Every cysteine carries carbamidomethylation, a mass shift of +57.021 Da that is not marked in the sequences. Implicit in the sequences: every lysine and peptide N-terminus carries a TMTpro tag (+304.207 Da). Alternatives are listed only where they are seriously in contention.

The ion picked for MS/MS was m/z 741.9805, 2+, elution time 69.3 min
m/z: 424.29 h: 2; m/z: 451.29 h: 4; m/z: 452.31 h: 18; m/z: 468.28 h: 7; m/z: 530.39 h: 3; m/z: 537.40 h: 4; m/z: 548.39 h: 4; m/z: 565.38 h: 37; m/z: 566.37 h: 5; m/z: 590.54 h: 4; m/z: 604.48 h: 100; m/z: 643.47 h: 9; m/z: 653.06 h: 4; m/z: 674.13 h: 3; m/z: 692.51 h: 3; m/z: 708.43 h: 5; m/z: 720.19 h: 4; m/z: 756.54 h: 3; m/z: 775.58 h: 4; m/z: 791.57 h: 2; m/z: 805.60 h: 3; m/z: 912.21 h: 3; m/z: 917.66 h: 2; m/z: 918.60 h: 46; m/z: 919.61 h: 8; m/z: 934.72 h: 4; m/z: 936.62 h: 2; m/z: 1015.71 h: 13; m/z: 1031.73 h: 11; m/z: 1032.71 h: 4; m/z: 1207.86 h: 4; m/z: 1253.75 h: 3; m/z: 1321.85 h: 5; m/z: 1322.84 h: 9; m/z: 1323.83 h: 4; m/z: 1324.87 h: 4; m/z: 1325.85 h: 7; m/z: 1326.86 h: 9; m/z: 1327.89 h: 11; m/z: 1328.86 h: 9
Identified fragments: 451.29 y1 +K, 692.51 y3 +LQ, 805.60 y4 +L, 918.60 y5 +L, 1015.71 y6 +P, 468.28 b1 +Y, 565.38 b2 +P, 791.57 b4 +LL, 537.40 a2, 566.37 b2 iso1, 919.61 y5 iso1
Match: YPLLLQK - good or LM[+15.9949]LLQIK - speculative
The evidence is split between these peptides.
Molecular formula: C59[13C]14H121N11[15N]4O16
Calculated monoisotopic mass: 1481.9467 Da
Bond coverage: 5 of 6
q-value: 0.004
Source protein: Rho guanine nucleotide exchange factor 37 (ARHGEF37, A1IGU5)
Position in protein: 175-181
Observed mass: 1481.946 Da
Stretches of unproven order: L5-Q6

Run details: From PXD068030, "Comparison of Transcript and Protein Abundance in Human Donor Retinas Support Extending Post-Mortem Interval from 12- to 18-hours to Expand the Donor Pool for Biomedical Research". Taxonomy: Homo sapiens. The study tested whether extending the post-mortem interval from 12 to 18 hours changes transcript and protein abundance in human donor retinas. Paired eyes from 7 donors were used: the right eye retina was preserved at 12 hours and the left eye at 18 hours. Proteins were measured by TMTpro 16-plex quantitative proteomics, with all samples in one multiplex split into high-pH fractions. Recorded for this sample: material: retina (macular punch inferior to fovea); mixed in multiplex: post-mortem interval 12 h and 18 h, 7 donors; fraction: high pH fraction 40% acetonitrile. Digestion was done with trypsin. These are CID spectra acquired on Orbitrap Eclipse. Fragment masses are of low resolution, good to about 0.5 m/z.